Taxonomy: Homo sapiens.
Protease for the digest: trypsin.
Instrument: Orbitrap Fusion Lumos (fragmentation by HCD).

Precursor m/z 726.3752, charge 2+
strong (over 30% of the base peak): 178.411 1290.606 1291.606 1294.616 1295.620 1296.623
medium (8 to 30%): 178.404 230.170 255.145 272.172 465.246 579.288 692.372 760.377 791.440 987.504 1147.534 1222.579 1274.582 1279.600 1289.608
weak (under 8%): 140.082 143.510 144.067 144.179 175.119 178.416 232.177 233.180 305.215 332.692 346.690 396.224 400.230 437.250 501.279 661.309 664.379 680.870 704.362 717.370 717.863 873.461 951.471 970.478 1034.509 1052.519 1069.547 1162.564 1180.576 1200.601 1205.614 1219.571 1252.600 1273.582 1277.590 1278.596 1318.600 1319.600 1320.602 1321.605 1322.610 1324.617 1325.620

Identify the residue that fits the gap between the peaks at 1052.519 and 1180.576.
Measured gap 128.057 versus residue mass 128.059: a match to glutamine (Q).

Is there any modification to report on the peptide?
Yes, modified as follows: a TMTpro tag on the N-terminus, carbamidomethylation on C1 and carbamidomethylation on C5.

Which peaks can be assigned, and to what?
175.119 y1+
255.145 y2-NH3+
272.172 y2+
305.215 whole tag
400.230 y3+
437.250 a1+
465.246 b1+
501.279 y4+
579.288 b2+
661.309 y5+
664.379 a3+
692.372 b3+
717.370 precursor-H2O++
717.863 precursor-NH3++
760.377 y6+
791.440 b4+
873.461 y7+
951.471 b5+
970.478 y8-NH3+
987.504 y8+
1034.509 b6-H2O+
1052.519 b6+
1162.564 b7-H2O+
1180.576 b7+

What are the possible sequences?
{"[TMTpro]-C[Carbamidomethyl]NIVC[Carbamidomethyl]TQPR": "99%"}

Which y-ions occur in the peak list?
y1, y2, y3, y4, y5, y6, y7 and y8.

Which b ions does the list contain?
b1, b2, b3, b4, b5, b6 and b7.

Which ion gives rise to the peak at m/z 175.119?
m/z 175.119 is identified as y1+, representing the last residue (R), charge 1+.